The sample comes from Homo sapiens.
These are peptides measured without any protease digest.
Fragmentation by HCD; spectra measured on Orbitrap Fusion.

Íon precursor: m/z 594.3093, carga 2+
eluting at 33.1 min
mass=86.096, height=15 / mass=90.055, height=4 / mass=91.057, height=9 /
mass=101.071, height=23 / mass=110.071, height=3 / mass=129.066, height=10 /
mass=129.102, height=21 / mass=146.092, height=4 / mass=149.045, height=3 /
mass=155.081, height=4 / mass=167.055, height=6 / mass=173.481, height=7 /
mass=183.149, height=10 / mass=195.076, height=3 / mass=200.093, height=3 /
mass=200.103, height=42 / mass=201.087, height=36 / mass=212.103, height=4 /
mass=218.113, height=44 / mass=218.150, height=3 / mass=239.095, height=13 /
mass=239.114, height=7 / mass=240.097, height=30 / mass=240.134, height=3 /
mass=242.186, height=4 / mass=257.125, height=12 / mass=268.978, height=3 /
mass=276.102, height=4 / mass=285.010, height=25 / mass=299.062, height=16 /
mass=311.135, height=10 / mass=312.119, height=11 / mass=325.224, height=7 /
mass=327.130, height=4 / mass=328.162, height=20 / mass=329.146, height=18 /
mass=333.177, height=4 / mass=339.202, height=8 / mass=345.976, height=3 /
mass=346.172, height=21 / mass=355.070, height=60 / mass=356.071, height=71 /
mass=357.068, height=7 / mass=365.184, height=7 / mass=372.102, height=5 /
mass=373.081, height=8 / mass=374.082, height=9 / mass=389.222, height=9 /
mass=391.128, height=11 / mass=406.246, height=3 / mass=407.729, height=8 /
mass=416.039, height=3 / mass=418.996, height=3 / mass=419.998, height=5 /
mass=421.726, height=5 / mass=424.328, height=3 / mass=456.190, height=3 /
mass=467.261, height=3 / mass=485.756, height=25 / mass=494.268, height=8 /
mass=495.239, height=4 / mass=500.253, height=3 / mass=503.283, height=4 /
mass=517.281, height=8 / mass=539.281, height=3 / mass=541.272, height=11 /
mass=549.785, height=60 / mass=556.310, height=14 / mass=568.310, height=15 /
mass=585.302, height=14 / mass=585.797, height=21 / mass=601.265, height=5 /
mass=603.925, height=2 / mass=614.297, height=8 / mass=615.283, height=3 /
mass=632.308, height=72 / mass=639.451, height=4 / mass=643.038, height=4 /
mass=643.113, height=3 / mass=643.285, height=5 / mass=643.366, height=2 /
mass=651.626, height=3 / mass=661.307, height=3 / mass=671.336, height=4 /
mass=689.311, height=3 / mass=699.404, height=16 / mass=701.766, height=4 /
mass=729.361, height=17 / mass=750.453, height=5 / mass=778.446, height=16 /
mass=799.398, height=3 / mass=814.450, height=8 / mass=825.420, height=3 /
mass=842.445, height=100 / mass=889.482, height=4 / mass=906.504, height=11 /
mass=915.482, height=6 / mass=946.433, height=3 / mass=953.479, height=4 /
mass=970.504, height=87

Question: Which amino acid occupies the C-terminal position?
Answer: Alanine, i.e. A.

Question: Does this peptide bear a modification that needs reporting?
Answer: Yes, as follows: oxidation on M3.

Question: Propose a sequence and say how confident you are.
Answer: KIM(ox)QDPIQQA [0.99]

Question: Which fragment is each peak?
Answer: imm. L/I 86.096, y1+ 90.055, imm. Q 101.071, y2-H2O+ 200.103, y2-NH3+ 201.087, y2+ 218.113, b2+ 242.186, QQ internal 257.125, M(ox)Q internal 276.102, b3-CH4SO+ 325.224, y3-H2O+ 328.162, y3-NH3+ 329.146, PIQ internal 339.202, y3+ 346.172, b6++ 365.184, b3+ 389.222, M(ox)QD internal 391.128, b7++ 421.726, PIQQ internal 467.261, b8++ 485.756, b4-NH3+ 500.253, b4+ 517.281, y5-NH3+ 539.281, b9-NH3++ 541.272, b9++ 549.785, y5+ 556.310, b5-CH4SO+ 568.310, prec-H2O++ 585.302, prec-NH3++ 585.797, b5-H2O+ 614.297, b5-NH3+ 615.283, b5+ 632.308, y6+ 671.336, b6+ 729.361, b7-CH4SO+ 778.446, y7+ 799.398, a7+ 814.450, b7-NH3+ 825.420, b7+ 842.445, b8-CH4SO+ 906.504, y8+ 946.433, b8-NH3+ 953.479, b8+ 970.504

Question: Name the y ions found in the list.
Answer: y1, y2, y3, y5, y6, y7 and y8.

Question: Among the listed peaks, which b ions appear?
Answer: b2, b3, b4, b5, b6, b7, b8 and b9.